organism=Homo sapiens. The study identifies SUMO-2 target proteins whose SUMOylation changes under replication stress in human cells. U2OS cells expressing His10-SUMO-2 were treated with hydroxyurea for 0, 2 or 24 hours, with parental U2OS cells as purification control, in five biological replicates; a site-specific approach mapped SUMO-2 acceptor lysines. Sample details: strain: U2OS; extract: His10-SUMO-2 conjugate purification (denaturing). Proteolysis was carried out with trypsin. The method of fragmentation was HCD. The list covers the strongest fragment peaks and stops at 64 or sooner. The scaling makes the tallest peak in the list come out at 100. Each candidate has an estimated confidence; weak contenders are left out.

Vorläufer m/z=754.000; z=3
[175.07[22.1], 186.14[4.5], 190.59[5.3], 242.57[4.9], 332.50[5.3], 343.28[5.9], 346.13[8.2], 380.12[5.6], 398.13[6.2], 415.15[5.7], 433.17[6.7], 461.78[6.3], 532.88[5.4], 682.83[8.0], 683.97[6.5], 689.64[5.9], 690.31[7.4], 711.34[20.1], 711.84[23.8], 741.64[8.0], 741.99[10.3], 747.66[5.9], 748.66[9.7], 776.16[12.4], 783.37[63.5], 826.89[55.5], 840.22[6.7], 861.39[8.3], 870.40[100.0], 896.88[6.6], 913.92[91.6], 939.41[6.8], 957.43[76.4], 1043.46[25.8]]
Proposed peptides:
1) SSGNSSSSGSGSGSTSAGSSSPGARR via the M+1 peak: 90%
Modified residues: none | Chemical formula: C82H139N33O42 | Theoretical neutral mass: 2257.9755 Da | Share of listed intensity explained: 76% | Precursor neutral mass: 2258.978 Da (M+1 peak) | Order not shown by the fragments: G3-N4, G9-S10, S12-R26
Fragment ions:
175.07 b2
346.13 b4
415.15 b5-H2O
433.17 b5
682.83 y15²⁺
711.34 y16²⁺
711.84 y16²⁺+i
747.66 prec-H2O³⁺
783.37 y18²⁺
826.89 y19²⁺
861.39 y20-H2O²⁺
870.40 y20²⁺
913.92 y21²⁺
957.43 y22²⁺